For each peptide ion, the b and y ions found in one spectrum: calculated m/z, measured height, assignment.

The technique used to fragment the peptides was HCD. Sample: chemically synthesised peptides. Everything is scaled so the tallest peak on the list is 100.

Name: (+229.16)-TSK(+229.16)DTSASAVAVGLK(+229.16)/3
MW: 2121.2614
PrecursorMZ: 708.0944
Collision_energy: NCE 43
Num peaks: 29
331.218 14 b1
376.276 75 y1
388.258 6 b3^2+
418.250 7 b2
445.771 77 b4^2+
487.316 1 y8^2+
489.360 22 y2
496.295 12 b5^2+
539.811 38 b6^2+
546.381 81 y3
575.329 44 b7^2+
618.845 100 b8^2+
645.450 28 y4
654.364 52 b9^2+
703.898 23 b10^2+
716.487 30 y5
739.417 7 b11^2+
815.555 8 y6
817.462 2 b13^2+
886.592 2 y7
890.535 8 b4
896.533 2 y14^2+
973.624 3 y8
991.582 2 b5
1078.615 3 b6
1149.652 4 b7
1236.684 4 b8
1307.721 3 b9
1406.789 2 b10

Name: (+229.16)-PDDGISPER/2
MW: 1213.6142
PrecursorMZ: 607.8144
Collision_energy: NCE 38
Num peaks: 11
175.119 95 y1
401.214 16 y3
442.250 42 b2
488.246 11 y4
557.277 79 b3
614.298 26 b4
658.352 100 y6
727.382 26 b5
773.379 37 y7
814.414 26 b6
1040.510 21 b8

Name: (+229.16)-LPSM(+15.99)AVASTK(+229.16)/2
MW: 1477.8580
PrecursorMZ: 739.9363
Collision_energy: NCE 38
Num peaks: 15
343.254 100 b1
376.276 18 y1
440.307 2 b2
477.323 13 y2
527.339 4 b3
564.355 19 y3
568.813 2 y9^2+
635.393 26 y4
674.374 1 b4
734.461 9 y5
745.412 2 b5
805.498 7 y6
844.480 2 b6
915.517 2 b7
1136.618 6 y9

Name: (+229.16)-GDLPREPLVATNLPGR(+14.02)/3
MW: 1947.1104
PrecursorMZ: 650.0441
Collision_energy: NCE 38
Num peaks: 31
172.108 38 y3^2+
189.135 41 y1
246.156 3 y2
287.192 3 b1
343.209 30 y3
384.732 40 b5^2+
402.219 100 b2
449.253 37 b6^2+
456.293 11 y4
497.780 2 b7^2+
515.303 48 b3
526.317 4 y10^2+
554.322 16 b8^2+
570.336 13 y5
603.856 17 b9^2+
612.355 4 b4
639.374 14 b10^2+
668.888 4 y12^2+
671.383 22 y6
689.898 13 b11^2+
717.415 8 y13^2+
742.421 37 y7
746.920 49 b12^2+
773.957 42 y14^2+
803.462 15 b13^2+
831.470 3 y15^2+
841.489 19 y8
897.499 52 b6
954.573 5 y9
1051.626 27 y10
1180.668 7 y11

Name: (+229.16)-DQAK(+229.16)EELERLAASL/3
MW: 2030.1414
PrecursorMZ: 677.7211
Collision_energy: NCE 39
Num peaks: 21
132.102 21 y1
219.134 46 y2
345.197 100 b1
451.279 35 b4^2+
473.256 38 b2
515.800 43 b5^2+
544.293 20 b3
580.322 84 b6^2+
630.393 34 y6
636.864 62 b7^2+
701.385 64 b8^2+
744.435 15 y11^2+
759.436 16 y7
779.435 8 b9^2+
779.954 22 y12^2+
835.978 16 b10^2+
843.983 46 y13^2+
872.520 36 y8
907.015 9 b12^2+
1001.563 20 y9
1130.605 9 y10

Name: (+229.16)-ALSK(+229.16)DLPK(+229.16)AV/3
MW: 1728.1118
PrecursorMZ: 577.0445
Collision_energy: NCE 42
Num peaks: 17
301.207 28 b1
414.291 14 b2
429.794 3 b4^2+
487.308 100 b5^2+
501.323 5 b3
543.850 23 b6^2+
546.381 5 y3
592.376 4 b7^2+
614.905 2 y7^2+
643.434 55 y4
658.421 9 y8^2+
714.963 15 y9^2+
756.518 27 y5
858.581 1 b4
871.545 5 y6
973.608 17 b5
1086.692 4 b6

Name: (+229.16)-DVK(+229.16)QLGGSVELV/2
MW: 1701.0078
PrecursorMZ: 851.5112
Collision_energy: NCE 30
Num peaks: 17
118.086 1 y1
231.170 3 y2
345.197 6 b1
444.266 2 b2
550.347 4 b6^2+
578.858 4 b7^2+
622.374 22 b8^2+
671.908 28 b9^2+
736.430 100 b10^2+
792.972 56 b11^2+
801.523 2 b3
929.582 2 b4
1042.666 3 b5
1099.688 1 b6
1243.741 1 b8
1342.809 1 b9
1357.825 2 y11

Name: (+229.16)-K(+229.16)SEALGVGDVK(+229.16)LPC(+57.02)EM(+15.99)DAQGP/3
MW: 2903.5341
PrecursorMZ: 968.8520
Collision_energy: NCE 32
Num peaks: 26
116.071 23 y1
173.092 36 y2
301.151 5 y3
402.255 9 b3^2+
437.774 11 b4^2+
494.316 12 b5^2+
522.826 26 b6^2+
572.361 25 b7^2+
587.428 10 b1
600.871 12 b8^2+
658.385 45 b9^2+
707.919 8 b10^2+
803.503 10 b3
886.548 100 b11^2+
943.090 99 b12^2+
987.624 8 b5
1020.376 8 y9
1044.645 7 b6
1136.153 14 b15^2+
1143.714 7 b7
1200.735 12 b8
1267.184 13 b17^2+
1302.703 9 b18^2+
1315.762 12 b9
1366.732 4 b19^2+
1414.831 4 b10

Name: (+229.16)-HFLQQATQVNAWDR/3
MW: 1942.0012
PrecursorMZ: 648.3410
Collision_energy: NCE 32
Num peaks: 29
175.119 35 y1
257.652 15 b2^2+
290.146 9 y2
314.194 16 b3^2+
367.229 42 b1
378.224 83 b4^2+
442.253 100 b5^2+
444.720 1 y7^2+
476.225 19 y3
477.772 44 b6^2+
495.244 2 y8^2+
514.298 76 b2
528.295 13 b7^2+
547.262 23 y4
592.325 7 b8^2+
627.382 100 b3
661.305 80 y5
734.399 2 b11^2+
755.440 72 b4
760.374 71 y6
883.499 19 b5
888.432 48 y7
954.536 12 b6
989.480 69 y8
1055.583 5 b7
1060.517 38 y9
1183.642 2 b8
1188.576 16 y10
1316.634 2 y11

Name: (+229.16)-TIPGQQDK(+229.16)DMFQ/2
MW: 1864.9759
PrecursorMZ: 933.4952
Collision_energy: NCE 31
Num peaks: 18
147.076 3 y1
331.218 63 b1
444.302 100 b2
663.893 9 b8^2+
711.848 19 y10^2+
721.406 66 b9^2+
726.435 5 b5
768.390 6 y11^2+
786.926 20 b10^2+
854.493 6 b6
860.461 43 b11^2+
897.470 29 y5
969.520 23 b7
1012.497 6 y6
1268.614 4 y8
1325.636 4 y9
1422.688 78 y10
1535.773 5 y11

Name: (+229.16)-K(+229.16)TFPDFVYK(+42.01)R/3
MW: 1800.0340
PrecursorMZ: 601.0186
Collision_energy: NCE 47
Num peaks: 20
175.119 44 y1
294.218 14 b1^2+
344.742 19 b2^2+
345.224 9 y2
418.276 17 b3^2+
466.802 1 b4^2+
508.288 11 y3
524.316 100 b5^2+
587.428 9 b1
597.850 11 b6^2+
607.356 8 y4
647.384 2 b7^2+
688.476 2 b2
754.425 38 y5
835.544 2 b3
869.452 7 y6
966.504 13 y7
1047.624 5 b5
1113.573 2 y8
1214.620 3 y9

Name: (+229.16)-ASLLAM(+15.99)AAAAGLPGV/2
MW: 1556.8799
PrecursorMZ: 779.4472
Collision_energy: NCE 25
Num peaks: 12
175.108 1 y2
272.160 100 y3
385.245 3 y4
614.407 2 b4
685.445 3 b5
832.480 3 b6
903.517 3 b7
974.554 6 b8
1045.591 6 b9
1116.628 8 b10
1173.650 11 b11
1286.734 34 b12

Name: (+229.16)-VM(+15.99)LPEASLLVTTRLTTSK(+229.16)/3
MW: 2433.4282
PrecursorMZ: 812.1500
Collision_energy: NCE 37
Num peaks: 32
329.239 56 b1
376.276 19 y1
463.308 16 y2
467.798 3 y6^2+
476.274 25 b2
518.322 6 y7^2+
564.355 16 y3
568.845 6 y8^2+
589.358 19 b3
618.380 3 y9^2+
665.403 25 y4
674.922 3 y10^2+
731.464 6 y11^2+
774.980 6 y12^2+
778.487 22 y5
810.498 22 y13^2+
815.453 6 b5
828.981 3 b13^2+
875.020 3 y14^2+
886.491 3 b6
923.546 100 y15^2+
973.523 9 b7
980.088 19 y16^2+
986.571 3 b16^2+
1053.606 9 y17^2+
1086.607 9 b8
1136.684 9 y8
1199.691 3 b9
1235.752 6 y9
1348.836 6 y10
1548.952 3 y12
1846.085 6 y15